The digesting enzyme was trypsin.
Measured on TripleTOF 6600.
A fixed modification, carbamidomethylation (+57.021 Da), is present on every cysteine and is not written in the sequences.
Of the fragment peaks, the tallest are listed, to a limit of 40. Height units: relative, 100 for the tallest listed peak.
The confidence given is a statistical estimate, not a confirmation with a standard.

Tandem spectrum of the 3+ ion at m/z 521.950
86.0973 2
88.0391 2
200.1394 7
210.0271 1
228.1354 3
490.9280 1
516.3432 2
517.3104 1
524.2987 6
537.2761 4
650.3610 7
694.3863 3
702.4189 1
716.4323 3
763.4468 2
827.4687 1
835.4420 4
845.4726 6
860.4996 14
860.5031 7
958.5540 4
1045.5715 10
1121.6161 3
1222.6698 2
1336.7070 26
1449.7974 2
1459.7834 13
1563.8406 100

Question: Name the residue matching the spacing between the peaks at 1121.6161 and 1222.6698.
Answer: The step is 101.0537; threonine (T) has residue mass 101.0477 and matches it.

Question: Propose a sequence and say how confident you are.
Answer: NLNTYIEAEGLAKK, confident

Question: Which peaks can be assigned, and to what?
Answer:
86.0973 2 imm L/I
88.0391 2 ?
200.1394 7 a2+
210.0271 1 ?
228.1354 3 b2+
490.9280 1 ?
516.3432 2 y5+
517.3104 1 ?
524.2987 6 ?
537.2761 4 ?
650.3610 7 ?
694.3863 3 ?
702.4189 1 ?
716.4323 3 y7+
763.4468 2 ?
827.4687 1 y8-H2O+
835.4420 4 ?
845.4726 6 y8+
860.4996 14 ?
860.5031 7 ?
958.5540 4 y9+
1045.5715 10 ?
1121.6161 3 y10+
1222.6698 2 y11+
1336.7070 26 y12+
1449.7974 2 y13+
1459.7834 13 ?
1563.8406 100 parent+

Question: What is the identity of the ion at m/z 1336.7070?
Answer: The signal at m/z 1336.7070 is annotated y12+: the last 12 residues (NTYIEAEGLAKK), charge 1+.

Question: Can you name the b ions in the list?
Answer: b2.